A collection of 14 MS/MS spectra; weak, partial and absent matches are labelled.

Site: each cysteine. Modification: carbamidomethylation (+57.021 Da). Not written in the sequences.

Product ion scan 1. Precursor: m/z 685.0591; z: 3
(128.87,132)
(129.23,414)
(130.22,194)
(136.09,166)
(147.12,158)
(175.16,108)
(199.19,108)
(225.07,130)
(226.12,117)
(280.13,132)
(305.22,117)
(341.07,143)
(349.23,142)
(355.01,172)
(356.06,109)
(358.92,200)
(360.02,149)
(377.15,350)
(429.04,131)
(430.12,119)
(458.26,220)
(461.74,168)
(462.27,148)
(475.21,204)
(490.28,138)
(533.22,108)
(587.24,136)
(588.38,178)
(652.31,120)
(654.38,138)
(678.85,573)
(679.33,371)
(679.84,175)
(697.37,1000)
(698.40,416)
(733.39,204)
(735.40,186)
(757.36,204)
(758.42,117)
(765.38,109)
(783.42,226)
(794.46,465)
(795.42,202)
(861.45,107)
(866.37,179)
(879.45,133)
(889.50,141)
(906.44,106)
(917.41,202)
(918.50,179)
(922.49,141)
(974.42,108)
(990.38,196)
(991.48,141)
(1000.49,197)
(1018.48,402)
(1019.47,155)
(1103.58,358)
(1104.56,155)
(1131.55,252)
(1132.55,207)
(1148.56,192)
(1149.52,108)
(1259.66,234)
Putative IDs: not identified

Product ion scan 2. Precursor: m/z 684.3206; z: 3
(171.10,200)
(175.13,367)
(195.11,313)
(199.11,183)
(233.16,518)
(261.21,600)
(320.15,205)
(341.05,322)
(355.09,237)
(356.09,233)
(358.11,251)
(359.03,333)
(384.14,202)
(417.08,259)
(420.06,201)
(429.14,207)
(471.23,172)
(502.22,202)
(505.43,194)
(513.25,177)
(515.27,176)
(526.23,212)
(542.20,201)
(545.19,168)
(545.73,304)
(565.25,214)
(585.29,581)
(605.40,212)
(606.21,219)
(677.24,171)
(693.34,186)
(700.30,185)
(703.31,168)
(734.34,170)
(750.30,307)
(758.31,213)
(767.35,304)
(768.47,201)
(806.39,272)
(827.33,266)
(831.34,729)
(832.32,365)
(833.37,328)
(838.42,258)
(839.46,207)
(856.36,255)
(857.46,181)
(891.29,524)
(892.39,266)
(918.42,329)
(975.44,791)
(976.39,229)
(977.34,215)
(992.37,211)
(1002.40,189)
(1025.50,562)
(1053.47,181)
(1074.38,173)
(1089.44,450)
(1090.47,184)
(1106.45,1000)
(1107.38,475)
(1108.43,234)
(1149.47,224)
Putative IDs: unassigned

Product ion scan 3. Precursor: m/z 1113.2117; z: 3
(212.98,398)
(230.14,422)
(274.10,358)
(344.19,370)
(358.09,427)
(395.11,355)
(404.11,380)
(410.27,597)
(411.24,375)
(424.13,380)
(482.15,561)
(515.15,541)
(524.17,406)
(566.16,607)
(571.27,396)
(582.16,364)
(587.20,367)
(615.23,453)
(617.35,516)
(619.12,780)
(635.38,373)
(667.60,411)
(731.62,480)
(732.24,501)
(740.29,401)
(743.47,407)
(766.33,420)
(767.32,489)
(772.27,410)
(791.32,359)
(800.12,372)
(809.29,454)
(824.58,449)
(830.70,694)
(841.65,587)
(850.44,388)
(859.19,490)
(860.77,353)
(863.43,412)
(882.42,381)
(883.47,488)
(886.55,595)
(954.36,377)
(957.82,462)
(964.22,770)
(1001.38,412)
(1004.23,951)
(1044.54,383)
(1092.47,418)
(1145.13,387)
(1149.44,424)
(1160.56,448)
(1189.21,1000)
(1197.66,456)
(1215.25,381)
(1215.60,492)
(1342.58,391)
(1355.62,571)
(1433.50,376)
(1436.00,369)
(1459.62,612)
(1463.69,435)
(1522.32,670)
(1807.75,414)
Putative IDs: unknown

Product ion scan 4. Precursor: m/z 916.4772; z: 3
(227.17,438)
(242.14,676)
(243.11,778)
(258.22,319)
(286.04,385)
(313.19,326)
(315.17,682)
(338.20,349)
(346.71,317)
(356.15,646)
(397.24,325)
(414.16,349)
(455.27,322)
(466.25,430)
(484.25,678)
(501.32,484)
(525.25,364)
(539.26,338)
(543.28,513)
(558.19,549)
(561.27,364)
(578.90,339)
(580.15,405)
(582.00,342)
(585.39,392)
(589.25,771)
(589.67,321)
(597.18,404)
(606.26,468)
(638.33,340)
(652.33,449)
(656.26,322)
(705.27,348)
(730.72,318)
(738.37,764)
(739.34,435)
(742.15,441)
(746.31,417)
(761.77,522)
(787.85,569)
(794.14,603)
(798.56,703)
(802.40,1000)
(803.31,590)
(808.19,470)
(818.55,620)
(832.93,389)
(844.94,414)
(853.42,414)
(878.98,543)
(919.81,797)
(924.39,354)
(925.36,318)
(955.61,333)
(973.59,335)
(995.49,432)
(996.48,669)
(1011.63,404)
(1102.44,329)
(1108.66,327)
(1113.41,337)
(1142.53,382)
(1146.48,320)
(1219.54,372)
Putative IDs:
#1 LVFPTALLGFTITAYQRGEVS(ph)IDR, probability 25%
#2 LVFPTALLGFTITAY(ph)QRGEVSIDR, probability 15%
#3 LVFPTALLGFTIT(ph)AYQRGEVSIDR, probability 5%
The doubt is over which residue is modified.
Peak labels (top candidate): 794.14 -> y13^2; 844.94 -> y14^2; 1146.48 -> y20^2; 558.19 -> b5

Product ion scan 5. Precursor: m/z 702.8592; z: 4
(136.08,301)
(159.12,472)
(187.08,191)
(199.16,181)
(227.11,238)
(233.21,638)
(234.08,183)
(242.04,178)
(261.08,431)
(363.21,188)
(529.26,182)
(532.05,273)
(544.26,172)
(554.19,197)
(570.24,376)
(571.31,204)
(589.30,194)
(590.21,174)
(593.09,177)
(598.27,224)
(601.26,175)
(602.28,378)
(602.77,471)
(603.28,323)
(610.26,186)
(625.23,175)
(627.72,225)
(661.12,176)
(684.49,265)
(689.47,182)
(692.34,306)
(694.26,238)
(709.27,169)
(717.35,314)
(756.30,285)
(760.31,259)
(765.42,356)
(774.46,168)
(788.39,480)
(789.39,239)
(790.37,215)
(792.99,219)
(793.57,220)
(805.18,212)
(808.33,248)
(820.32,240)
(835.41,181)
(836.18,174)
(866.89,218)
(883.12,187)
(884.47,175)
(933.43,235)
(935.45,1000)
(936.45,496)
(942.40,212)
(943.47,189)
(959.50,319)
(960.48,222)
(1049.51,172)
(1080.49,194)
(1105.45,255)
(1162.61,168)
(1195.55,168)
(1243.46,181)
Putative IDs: not identified

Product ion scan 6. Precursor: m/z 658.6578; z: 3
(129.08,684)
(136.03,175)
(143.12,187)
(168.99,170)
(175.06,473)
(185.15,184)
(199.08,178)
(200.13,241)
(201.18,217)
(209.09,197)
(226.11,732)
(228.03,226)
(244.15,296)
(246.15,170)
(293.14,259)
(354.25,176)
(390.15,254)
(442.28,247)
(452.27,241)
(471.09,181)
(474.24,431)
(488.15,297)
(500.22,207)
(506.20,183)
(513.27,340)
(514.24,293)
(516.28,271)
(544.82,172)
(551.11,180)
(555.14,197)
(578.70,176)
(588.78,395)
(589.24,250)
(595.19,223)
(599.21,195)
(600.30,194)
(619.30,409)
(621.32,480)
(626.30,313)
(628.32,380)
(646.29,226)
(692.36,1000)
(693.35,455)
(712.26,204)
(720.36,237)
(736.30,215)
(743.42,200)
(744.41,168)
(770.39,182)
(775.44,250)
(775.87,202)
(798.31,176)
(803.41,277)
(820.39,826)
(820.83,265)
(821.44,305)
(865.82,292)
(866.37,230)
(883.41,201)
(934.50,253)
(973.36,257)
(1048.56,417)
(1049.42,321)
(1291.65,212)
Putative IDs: not identified

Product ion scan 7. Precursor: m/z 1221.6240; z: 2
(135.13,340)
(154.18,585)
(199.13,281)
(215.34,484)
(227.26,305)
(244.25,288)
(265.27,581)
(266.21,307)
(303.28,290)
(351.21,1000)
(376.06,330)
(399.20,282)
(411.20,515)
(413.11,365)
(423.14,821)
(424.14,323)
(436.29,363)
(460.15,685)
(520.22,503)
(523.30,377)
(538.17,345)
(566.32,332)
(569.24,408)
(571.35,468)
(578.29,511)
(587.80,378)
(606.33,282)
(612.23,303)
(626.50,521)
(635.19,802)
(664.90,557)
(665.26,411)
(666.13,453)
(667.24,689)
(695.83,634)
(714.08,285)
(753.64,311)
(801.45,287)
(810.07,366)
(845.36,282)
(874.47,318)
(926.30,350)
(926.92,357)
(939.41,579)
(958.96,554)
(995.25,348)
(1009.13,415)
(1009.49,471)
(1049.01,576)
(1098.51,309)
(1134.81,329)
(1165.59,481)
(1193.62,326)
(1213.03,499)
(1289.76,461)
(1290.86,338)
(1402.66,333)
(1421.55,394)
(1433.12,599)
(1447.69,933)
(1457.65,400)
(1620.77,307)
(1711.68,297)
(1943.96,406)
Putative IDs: no reliable match

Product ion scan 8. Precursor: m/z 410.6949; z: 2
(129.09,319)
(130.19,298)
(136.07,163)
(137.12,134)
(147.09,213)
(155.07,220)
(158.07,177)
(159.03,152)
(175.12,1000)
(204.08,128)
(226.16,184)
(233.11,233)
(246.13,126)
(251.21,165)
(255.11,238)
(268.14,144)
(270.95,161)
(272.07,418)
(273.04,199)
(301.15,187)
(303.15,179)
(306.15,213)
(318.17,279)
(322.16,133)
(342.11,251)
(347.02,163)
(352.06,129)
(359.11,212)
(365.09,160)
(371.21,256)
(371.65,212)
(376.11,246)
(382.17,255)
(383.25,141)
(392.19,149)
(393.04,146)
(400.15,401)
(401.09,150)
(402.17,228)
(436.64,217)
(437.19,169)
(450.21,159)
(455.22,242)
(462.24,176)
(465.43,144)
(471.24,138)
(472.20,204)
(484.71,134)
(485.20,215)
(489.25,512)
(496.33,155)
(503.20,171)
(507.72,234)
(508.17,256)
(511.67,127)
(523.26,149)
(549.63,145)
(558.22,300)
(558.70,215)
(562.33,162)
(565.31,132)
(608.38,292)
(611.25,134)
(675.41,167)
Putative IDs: no confident match

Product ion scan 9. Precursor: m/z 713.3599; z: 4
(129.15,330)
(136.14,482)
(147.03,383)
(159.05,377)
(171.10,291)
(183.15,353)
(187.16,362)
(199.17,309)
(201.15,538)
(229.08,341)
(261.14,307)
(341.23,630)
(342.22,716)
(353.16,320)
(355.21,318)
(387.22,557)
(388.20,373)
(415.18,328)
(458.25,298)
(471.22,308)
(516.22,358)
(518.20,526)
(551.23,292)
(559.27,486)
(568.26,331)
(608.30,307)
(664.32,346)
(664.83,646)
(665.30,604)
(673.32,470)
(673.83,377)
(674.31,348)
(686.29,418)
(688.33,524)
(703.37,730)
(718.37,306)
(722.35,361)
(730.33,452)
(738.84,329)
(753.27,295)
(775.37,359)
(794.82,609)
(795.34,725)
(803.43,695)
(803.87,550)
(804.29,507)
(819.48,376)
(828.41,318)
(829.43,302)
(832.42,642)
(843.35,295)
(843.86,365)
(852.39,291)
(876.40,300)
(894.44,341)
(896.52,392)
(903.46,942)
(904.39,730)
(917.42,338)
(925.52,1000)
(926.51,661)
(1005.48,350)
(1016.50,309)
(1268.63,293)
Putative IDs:
#1 QLQVSHAFHSPLMEPMLAEWEAVAK via the M+1 peak, probability 90%
Peak labels: 147.03 -> y1; 703.37 -> y6; 832.42 -> y7; 903.46 -> y8; 1016.50 -> y9; 753.27 -> y13^2; 673.32 -> b12^2; 738.84 -> b13^2; 803.43 -> b14^2; 852.39 -> b15^2; 917.42 -> b16^2; 129.15 -> y1-18; 342.22 -> a3; 568.26 -> b10^2 or b15^3; 843.35 -> b15-18^2 or b15-17^2; 159.05 -> W immonium

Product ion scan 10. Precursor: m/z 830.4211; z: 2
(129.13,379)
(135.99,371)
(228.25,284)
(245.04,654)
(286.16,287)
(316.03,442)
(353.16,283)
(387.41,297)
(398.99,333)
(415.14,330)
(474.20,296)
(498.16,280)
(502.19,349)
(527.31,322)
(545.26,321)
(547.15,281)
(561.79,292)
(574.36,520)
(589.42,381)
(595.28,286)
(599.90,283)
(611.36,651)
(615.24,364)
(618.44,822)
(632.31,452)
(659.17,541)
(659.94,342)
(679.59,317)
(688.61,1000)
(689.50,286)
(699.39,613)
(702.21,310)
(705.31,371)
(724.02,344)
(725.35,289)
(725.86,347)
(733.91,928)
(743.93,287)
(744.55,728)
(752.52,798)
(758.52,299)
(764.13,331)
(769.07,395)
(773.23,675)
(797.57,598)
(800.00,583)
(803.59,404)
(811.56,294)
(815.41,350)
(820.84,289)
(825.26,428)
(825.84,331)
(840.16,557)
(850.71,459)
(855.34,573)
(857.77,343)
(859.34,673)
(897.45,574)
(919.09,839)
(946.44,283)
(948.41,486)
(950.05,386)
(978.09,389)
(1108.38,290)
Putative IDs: no peptide assigned

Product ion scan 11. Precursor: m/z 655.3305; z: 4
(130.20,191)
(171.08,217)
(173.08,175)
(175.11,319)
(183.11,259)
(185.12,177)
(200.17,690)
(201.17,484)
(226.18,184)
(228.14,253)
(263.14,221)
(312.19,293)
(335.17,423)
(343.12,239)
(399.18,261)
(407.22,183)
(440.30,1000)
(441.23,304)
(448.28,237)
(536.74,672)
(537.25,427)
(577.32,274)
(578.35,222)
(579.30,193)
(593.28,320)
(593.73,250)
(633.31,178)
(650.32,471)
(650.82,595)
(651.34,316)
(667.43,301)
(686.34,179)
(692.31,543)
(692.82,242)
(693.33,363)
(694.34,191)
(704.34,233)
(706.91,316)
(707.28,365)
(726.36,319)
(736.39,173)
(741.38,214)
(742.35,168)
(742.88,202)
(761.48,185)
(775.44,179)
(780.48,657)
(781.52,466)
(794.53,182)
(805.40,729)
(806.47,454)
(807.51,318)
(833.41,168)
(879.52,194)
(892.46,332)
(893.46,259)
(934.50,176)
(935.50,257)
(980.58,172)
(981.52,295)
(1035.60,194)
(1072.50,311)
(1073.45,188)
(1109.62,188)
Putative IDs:
#1 NLPQLHHISGSDIADQSLDEISTK, probability 99%
Peak labels: 335.17 -> y3; 448.28 -> y4; 577.32 -> y5; 692.31 -> y6; 805.40 -> y7; 892.46 -> y8; 761.48 -> y14^2; 833.41 -> y16^2; 228.14 -> b2; 650.32 -> b12^2; 707.28 -> b13^2; 742.88 -> b14^2; 686.34 -> b6-17; 935.50 -> b8-18; 200.17 -> a2; 806.47 -> y7 M+1

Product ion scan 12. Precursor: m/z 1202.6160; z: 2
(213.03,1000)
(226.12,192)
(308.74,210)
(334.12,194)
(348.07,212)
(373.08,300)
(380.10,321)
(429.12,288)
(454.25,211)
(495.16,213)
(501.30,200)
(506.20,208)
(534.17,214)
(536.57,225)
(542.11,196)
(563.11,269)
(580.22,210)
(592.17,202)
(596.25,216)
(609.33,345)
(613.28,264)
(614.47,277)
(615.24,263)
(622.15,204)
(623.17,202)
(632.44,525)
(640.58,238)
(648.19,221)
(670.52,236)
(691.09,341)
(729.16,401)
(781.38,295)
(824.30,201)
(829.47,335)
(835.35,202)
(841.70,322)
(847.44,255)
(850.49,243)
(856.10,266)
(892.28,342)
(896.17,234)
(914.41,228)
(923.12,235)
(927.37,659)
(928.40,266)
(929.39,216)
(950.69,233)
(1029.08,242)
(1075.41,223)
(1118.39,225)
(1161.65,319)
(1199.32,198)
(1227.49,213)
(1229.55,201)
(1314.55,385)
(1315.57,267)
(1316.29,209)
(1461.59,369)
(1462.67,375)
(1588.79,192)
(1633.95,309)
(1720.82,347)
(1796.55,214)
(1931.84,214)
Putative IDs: no confident match

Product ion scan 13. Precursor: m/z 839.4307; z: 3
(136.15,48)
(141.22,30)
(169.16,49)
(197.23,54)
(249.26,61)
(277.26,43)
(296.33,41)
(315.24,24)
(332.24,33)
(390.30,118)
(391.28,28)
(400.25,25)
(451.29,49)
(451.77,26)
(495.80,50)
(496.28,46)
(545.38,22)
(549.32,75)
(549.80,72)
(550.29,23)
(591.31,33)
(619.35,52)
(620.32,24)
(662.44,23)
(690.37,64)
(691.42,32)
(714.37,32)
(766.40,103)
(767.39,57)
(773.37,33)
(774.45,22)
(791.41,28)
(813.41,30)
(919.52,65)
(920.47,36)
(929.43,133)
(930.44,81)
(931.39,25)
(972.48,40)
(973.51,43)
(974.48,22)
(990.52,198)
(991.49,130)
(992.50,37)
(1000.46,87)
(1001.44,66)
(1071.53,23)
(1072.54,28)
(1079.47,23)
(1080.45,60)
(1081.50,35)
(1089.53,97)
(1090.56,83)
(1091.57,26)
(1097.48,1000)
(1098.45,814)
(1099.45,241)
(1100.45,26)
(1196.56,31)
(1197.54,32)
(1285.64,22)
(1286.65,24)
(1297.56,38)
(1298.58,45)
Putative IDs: unassigned

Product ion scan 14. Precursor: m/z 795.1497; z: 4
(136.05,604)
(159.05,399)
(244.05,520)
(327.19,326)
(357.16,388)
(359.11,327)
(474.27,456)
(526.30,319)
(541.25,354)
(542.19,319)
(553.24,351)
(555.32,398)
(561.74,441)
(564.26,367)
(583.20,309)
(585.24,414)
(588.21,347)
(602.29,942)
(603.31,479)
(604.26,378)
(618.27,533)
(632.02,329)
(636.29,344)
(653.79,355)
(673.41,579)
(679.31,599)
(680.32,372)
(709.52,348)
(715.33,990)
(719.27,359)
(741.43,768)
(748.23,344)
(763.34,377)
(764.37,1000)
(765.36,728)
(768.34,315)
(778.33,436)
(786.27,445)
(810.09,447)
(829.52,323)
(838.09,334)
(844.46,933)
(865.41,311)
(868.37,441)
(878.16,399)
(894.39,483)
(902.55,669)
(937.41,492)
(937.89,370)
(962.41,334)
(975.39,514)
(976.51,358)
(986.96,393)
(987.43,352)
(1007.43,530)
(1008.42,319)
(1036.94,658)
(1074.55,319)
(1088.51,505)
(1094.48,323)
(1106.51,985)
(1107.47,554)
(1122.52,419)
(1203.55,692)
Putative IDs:
#1 QDYPNFEVLVVDQTGTHKPETQVYLEK, probability 80%
Peak labels: 937.41 -> y16^2; 986.96 -> y17^2; 244.05 -> b2; 618.27 -> b5; 894.39 -> b7; 1036.94 -> y18^2 or b18^2; 1106.51 -> b9 or y9; 136.05 -> Y immonium

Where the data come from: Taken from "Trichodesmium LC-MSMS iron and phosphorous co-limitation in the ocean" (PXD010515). The sample was obtained from Trichodesmium erythraeum IMS101. Experimental condition: strain: IMS101. Digested with trypsin. These spectra were measured on Orbitrap Fusion. The fragment scans are low resolution (about ±0.5 m/z).